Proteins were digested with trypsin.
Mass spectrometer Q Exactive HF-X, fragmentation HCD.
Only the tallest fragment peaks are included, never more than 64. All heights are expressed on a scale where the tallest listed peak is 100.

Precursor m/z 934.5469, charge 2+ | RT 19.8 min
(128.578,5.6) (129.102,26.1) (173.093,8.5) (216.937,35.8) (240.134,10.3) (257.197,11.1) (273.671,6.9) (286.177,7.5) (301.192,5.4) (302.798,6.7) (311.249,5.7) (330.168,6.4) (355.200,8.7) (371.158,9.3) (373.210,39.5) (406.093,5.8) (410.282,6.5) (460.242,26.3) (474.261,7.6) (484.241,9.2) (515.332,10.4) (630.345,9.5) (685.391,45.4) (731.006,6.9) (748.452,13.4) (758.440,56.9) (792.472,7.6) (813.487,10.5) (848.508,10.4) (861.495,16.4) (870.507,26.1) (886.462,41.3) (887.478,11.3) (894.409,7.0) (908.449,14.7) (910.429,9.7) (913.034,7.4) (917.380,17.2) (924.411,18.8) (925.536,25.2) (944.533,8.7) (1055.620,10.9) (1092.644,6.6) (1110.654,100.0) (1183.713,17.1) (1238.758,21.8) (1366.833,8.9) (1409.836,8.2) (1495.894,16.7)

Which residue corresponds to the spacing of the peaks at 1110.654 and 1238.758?
The distance between the peaks is 128.104, which fits the residue mass of lysine (K), 128.095.

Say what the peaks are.
- 1110.654: y10+
- 758.440: b7+
- 685.391: y6+
- 373.210: b4+
- 460.242: y4+
- 129.102: y1-H2O+
- 925.536: prec-H2O++
- 1238.758: y11+
- 1183.713: b11+
- 1495.894: b14+
- 861.495: b16++
- 748.452: b14++
- 257.197: int. KK
- 1055.620: b10+
- 813.487: y7+
- 848.508: y15++
- 630.345: b6+
- 484.241: b5-H2O+
- 1366.833: y12+
- 355.200: b4-H2O+
- 173.093: b2+
- 286.177: b3+
- 1092.644: y10-H2O+
- 330.168: int. LSE

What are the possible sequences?
TALSEKKPTVKPKSPEK 99%

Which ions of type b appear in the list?
b2, b3, b4, b6, b7, b10, b11, b14 and b16.